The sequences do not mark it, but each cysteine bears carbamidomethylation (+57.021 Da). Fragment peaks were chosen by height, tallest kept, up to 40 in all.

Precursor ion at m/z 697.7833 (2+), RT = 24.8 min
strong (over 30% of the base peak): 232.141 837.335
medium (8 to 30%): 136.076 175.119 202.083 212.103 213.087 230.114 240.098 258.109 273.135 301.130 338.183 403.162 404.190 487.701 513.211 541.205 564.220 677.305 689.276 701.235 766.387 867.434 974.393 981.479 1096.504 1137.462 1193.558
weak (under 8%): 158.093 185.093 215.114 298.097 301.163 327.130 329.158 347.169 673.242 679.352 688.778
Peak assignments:
232.141 y2
837.335 y7
175.119 y1
677.305 y6
564.220 y5
240.098 b2-H2O
136.076 imm. Y
487.701 y8^2
974.393 y8
258.109 b2
541.205 b4-NH3
301.130 internal-YH
230.114 a2
1137.462 y9
273.135 internal-YH-CO
403.162 b3-H2O
701.235 b5-NH3
689.276 precursor-NH3^2
404.190 y4
298.097 internal-HC
158.093 y1-NH3
215.114 y2-NH3
347.169 y3
688.778 precursor-H2O^2
329.158 y3-H2O
Proposed peptide: QEYHCICGN[+0.9840]GR
Conf.: 0.99
Modifications: deamidation on N9
Elemental formula: C55H83N19O20S2
Monoisotopic mass: 1393.5503 Da
Precursor error: +1.2 ppm
Backbone bonds with an ion: 9 of 10
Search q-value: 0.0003
Order taken from the database: Q1-E2

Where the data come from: The protein sample was treated with trypsin for digestion. These are HCD spectra acquired on Q Exactive.